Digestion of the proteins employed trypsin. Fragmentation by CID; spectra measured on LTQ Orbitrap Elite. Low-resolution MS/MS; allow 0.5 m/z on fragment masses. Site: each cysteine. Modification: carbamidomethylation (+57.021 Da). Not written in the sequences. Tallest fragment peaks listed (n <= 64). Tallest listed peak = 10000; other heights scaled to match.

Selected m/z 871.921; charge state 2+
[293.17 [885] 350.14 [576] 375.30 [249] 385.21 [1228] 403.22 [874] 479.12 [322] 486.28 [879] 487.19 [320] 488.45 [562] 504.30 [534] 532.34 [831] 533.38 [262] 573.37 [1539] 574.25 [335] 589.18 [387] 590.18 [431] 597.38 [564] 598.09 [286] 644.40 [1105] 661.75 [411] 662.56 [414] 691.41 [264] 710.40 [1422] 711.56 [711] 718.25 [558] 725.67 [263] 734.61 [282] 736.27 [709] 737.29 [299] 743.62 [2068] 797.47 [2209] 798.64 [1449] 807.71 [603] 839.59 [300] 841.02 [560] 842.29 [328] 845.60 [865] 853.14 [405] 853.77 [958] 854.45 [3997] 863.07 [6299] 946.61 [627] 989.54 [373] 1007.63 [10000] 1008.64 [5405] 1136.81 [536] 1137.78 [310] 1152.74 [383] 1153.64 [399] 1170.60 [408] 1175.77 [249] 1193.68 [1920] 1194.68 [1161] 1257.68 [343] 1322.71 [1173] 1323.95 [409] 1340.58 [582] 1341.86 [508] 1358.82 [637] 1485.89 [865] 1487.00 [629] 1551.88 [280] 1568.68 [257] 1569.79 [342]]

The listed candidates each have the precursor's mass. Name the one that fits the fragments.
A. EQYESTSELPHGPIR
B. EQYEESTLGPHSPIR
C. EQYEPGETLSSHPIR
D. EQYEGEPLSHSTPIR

Option D: EQYEGEPLSHSTPIR.

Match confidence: 0.99
Labelled peaks: y(3)+ 385.21; b(3)-H2O+ 403.22; y(4)+ 486.28; y(4)+ iso1 487.19; y(9)++ 504.30; b(4)-H2O+ 532.34; b(4)-H2O+ iso1 533.38; y(5)+ 573.37; y(5)+ iso1 574.25; b(5)-H2O+ 589.18; b(5)-NH3+ 590.18; y(11)++ 597.38; y(6)+ 710.40; y(6)+ iso1 711.56; b(6)-H2O+ 718.25; b(6)+ 736.27; b(6)+ iso1 737.29; y(13)++ 743.62; y(7)+ 797.47; y(7)+ iso1 798.64; precursor-H2O++ 863.07; y(9)-H2O+ 989.54; y(9)+ 1007.63; y(9)+ iso1 1008.64; b(10)-NH3+ 1153.64; b(10)+ 1170.60; y(11)-H2O+ 1175.77; y(11)+ 1193.68; y(11)+ iso1 1194.68; b(11)+ 1257.68; y(12)+ 1322.71; b(12)-H2O+ 1340.58; y(13)+ 1485.89; y(13)+ iso1 1487.00; b(14)-NH3+ 1551.88; b(14)+ 1568.68